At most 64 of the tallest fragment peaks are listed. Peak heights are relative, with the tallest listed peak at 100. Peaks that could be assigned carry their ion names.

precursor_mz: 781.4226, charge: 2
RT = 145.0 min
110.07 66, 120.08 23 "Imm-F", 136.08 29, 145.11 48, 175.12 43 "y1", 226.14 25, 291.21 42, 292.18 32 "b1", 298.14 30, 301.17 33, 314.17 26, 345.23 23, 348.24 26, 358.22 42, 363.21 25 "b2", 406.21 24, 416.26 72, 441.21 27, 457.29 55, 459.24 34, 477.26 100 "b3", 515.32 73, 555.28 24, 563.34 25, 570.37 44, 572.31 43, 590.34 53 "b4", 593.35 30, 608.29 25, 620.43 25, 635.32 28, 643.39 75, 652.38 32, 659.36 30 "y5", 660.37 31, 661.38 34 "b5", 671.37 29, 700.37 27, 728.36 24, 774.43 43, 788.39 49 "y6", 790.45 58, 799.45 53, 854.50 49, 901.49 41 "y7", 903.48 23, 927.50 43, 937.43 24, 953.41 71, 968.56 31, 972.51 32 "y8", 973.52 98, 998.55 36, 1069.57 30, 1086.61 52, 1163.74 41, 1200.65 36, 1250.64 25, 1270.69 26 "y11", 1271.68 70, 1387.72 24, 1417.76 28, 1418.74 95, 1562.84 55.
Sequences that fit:
1) (itraq4)-FANLAIEAIWNR | high
Modifications: an iTRAQ 4-plex tag on the N-terminus
Theoretical neutral mass: 1560.8534 Da
Mass error: -14.6 ppm
Explained intensity: 19%
Source protein: Glucose-6-phosphate 1-dehydrogenase (zwf, A0A2W1KKW3)
Organism: Acidithiobacillus ferrooxidans
Order not fixed by the main ion series: A8-N11

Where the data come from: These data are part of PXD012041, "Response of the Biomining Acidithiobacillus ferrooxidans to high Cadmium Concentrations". The sample was sourced from Acidithiobacillus ferrooxidans ATCC 53993. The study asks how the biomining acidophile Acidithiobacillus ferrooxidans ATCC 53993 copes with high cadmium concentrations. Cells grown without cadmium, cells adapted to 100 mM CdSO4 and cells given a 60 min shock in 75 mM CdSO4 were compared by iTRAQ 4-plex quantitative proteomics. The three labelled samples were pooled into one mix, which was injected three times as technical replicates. Conditions of this sample: strain: ATCC 53993; material: cells; itraq mix: control (114), adapted to 100 mM CdSO4 (115), 60 min shock in 75 mM CdSO4 (116). The proteins underwent trypsin digestion. Acquisition instrument: TripleTOF 5600.